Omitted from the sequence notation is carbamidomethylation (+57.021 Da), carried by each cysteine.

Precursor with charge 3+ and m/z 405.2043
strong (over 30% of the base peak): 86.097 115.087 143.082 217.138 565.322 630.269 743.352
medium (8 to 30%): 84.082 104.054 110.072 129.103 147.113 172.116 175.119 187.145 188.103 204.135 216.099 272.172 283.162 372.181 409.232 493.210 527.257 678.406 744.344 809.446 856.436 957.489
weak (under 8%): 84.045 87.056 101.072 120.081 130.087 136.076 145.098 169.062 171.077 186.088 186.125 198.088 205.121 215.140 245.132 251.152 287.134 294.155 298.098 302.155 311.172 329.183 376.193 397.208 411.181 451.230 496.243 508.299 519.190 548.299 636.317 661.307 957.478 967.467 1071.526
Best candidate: AANTIIHCEGK
Est. probability: 99%
Mods: only the fixed ones
Theoretical neutral mass: 1212.5921 Da
Precursor mass error: -0.9 ppm
Bonds covered: 8 of 10
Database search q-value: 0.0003
Neutral mass: 1212.591 Da
Explained peaks:
84.05  imm. E-H2O
84.08  imm. K-NH3
86.10  imm. L/I
87.06  imm. N
110.07  imm. H
115.09  a2
129.10  y1-H2O
130.09  y1-NH3
143.08  b2
147.11  y1
186.13  y2-H2O
204.14  y2
287.13  int(ANT)
311.17  int(NTI-H2O)
329.18  int(NTI)
372.18  y6 2+
411.18  int(IHC)
493.21  y4
527.26  y9-H2O 2+
630.27  y5
743.35  y6
856.44  y7
957.48  y8
1071.53  y9

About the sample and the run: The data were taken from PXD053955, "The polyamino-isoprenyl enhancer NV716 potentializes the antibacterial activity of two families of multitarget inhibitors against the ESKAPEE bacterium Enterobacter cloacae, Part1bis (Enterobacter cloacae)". The sample was taken from Enterobacter cloacae. Experimental condition: strain: ATCC 23355; material: cell lysate; extract: streptavidin enrichment of click-labelled proteins. The peptides come from proteins digested with trypsin. What were the spectra measured on? Q Exactive Plus. The peak lists were processed by MaxQuant, which moves fragments of known charge to their 1+ m/z.